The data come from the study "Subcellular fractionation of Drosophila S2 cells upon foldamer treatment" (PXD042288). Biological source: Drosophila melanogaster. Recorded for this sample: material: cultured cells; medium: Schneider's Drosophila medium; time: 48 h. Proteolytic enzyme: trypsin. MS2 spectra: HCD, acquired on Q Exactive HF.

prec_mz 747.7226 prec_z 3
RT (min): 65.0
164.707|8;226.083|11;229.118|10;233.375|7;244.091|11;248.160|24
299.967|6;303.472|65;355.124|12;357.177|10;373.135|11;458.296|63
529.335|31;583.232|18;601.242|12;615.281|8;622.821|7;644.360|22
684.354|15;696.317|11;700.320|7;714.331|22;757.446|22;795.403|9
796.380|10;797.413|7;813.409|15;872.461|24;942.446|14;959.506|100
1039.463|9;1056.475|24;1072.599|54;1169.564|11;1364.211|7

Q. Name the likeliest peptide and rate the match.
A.
1. ENEIDLVENIISDLDAPITK - 99%

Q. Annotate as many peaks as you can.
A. y2 = 248.160, y4 = 458.296, y5 = 529.335, y6 = 644.360, y7 = 757.446, y8 = 872.461, y9 = 959.506, y10 = 1072.599, b2 = 244.091, b3 = 373.135, b5 = 601.242, b6 = 714.331, b7 = 813.409, b8 = 942.446, b9 = 1056.475, b10 = 1169.564, b2-H2O = 226.083, b3-H2O = 355.124, b5-H2O = 583.232, b6-H2O = 696.317, b7-H2O = 795.403, b7-NH3 = 796.380, b9-NH3 = 1039.463, ID internal = 229.118, NEI internal = 357.177